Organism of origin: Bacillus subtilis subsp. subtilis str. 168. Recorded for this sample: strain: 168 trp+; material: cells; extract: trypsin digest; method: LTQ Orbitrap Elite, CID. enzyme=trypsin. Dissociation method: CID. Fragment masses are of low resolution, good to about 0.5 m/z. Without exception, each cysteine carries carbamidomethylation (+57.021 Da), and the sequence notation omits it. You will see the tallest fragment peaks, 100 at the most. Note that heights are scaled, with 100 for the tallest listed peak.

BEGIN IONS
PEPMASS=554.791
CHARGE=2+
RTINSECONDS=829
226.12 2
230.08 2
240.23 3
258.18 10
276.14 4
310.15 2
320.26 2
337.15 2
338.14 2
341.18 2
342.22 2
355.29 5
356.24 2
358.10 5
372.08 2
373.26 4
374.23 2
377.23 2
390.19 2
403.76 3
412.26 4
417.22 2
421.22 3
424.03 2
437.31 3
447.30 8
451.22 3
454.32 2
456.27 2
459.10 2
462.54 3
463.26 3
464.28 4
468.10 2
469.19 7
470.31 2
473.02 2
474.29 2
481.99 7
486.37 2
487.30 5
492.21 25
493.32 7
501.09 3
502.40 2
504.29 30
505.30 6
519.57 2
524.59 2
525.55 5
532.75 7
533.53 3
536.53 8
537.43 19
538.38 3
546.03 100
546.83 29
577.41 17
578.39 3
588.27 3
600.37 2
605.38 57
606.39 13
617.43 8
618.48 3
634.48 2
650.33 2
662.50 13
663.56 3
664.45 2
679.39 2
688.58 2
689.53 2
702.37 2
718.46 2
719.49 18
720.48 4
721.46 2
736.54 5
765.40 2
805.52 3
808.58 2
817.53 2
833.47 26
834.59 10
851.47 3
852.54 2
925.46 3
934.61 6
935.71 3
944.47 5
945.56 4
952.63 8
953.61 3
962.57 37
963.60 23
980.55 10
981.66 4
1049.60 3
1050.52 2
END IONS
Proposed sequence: RTYAIGGNEK
How sure: confident, 99%
Mods: none | Intensity explained: 67% | Bonds covered: 9 of 9 | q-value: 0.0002 | Residues whose order the peaks leave open: none
What each peak is: 546.03: precursor-H2O(2+) | 605.38: b5 | 962.57: b9 | 504.29: y5 | 833.47: b8 | 492.21: b4 | 963.60: b9+i | 719.49: b7 | 577.41: a5 | 606.39: b5+i | 662.50: b6 | 834.59: b8+i | 258.18: b2 or y2-H2O | 447.30: y4 | 952.63: y9 | 617.43: y6 | 493.32: b4+i | 505.30: y5+i | 944.47: b9-H2O | 487.30: y5-NH3 | 464.28: a4 | 720.48: b7+i | 276.14: y2 | 373.26: y3-NH3 | 953.61: y9+i | 240.23: b2-H2O | 618.48: y6+i | 421.22: b3 | 805.52: a8 | 663.56: b6+i | 851.47: y8 | 600.37: y6-NH3 | 390.19: y3 | 486.37: y5-H2O